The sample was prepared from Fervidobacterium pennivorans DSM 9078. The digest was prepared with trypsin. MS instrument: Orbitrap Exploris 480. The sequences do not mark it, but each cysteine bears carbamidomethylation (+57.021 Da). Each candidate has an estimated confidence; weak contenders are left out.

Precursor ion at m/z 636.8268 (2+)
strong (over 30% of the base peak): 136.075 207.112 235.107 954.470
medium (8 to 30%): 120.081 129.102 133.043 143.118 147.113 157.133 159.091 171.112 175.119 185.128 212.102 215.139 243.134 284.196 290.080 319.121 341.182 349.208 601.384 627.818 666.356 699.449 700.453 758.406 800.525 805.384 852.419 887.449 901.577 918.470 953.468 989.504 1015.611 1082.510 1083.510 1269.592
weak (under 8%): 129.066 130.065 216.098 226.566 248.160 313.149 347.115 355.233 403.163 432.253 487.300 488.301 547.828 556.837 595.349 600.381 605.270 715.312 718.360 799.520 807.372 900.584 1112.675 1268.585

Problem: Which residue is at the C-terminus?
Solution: Lysine (K).

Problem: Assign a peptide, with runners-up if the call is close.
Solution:
* QSGIEYFVTTK, probability 0.99

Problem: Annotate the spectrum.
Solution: 120.08 -> imm. F, 129.10 -> y1-18, 136.08 -> imm. Y, 147.11 -> y1, 216.10 -> b2, 248.16 -> y2, 349.21 -> y3, 595.35 -> y5, 627.82 -> precursor-18^2, 758.41 -> y6, 807.37 -> b7-18, 887.45 -> y7
Likely co-fragmented peptide: YALECWETGESFKER (3+), giving 175.12 -> y1, 235.11 -> b2, 432.25 -> y3, 666.36 -> y5, 852.42 -> y7, 953.47 -> y8, 1082.51 -> y9, 1268.59 -> y10